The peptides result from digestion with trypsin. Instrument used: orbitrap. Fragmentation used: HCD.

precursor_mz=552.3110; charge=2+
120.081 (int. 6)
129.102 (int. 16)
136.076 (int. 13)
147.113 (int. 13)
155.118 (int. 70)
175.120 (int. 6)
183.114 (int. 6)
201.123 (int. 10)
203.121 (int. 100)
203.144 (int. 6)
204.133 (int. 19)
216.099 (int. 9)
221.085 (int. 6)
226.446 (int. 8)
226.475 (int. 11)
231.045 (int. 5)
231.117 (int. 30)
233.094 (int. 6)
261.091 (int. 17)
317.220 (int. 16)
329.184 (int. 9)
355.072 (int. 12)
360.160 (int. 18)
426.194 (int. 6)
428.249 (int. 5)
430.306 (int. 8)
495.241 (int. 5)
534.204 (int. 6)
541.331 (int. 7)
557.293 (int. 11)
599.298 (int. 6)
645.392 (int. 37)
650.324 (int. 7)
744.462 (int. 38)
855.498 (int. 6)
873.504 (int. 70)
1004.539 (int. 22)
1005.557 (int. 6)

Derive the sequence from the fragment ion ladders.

Taking the precursor at m/z 552.3110 with its charge of 2+, we get a neutral mass of 1102.607 Da.

y series, read from the C-terminus, beginning at water plus a proton (19.018):
y1 147.113: +128.095 = K
y2 204.133: +57.020 = G
y3 317.220: +113.087 = L/I
y4 430.306: +113.086 = L/I
y6 645.392: +215.086 = possibly N + T, or Q + S
y7 744.462: +99.070 = V
y8 873.504: +129.042 = E
y9 1004.539: +131.035 = M
Gap from the last y ion to MH+: 99.08 = V

The b series goes from the N-terminus, and its starting value is a proton (1.007):
b2 231.117: +230.110 = possibly E + T, or M + V
b3 360.160: +129.043 = E

What the steps support is VMEV<gap 215.086>LLGK; they leave the rest open. L = Leu or Ile.

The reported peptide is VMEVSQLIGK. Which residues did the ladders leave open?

215.086 = SQ (calculated 215.091)
Calculated mass 1102.606 Da; observed 1102.607 Da.

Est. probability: 99%
Marked peaks: 129.102 y1-H2O; 147.113 y1; 203.121 a2; 204.133 y2; 216.099 internal SQ; 231.117 b2; 233.094 internal ME-CO; 261.091 internal ME; 317.220 y3; 329.184 internal SQL; 360.160 b3; 428.249 y8-H2O 2+; 430.306 y4; 541.331 y5-NH3; 645.392 y6; 744.462 y7; 855.498 y8-H2O; 873.504 y8; 1004.539 y9